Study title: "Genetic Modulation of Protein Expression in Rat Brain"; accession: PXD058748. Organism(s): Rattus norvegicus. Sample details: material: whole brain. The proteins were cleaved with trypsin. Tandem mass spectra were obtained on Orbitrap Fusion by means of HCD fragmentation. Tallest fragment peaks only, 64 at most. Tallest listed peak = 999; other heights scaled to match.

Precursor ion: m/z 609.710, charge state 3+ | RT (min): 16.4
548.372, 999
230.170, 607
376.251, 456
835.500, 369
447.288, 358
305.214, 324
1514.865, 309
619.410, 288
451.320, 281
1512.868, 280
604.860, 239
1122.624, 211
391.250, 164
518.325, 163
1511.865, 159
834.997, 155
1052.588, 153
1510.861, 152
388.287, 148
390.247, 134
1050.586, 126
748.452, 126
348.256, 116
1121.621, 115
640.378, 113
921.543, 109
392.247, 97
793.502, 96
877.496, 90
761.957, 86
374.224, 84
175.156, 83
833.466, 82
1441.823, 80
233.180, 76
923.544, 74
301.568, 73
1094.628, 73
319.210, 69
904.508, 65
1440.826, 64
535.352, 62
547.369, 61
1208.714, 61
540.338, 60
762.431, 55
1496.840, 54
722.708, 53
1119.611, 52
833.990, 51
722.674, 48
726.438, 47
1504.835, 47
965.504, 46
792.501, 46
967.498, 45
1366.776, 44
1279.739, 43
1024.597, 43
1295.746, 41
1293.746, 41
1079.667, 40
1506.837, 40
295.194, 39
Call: [TMTpro]-AAAK[TMTpro]EEAPK[TMTpro]
Match confidence: almost certain, 99%
Elemental formula: C63[13C]21H142N14[15N]6O23 | Monoisotopic mass: 1826.1083 Da | Explained intensity: 43% | Bonds covered: 8 of 8 | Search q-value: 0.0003 | Protein's organism: Rattus norvegicus | Observed mass: 1826.108 Da | Residues whose order the peaks leave open: none
Peak annotations: tag ion 305.21 | a1 348.26 | b1 376.25 | b2 447.29 | y1 451.32 | b3 518.33 | b5^2 540.34 | y2 548.37 | b6^2 604.86 | y3 619.41 | b7^2 640.38 | y8^2 726.44 | y4 748.45 | AK[TMTpro]EE internal 762.43 | y5 877.50 | b5 1079.67 | b6 1208.71 | b7 1279.74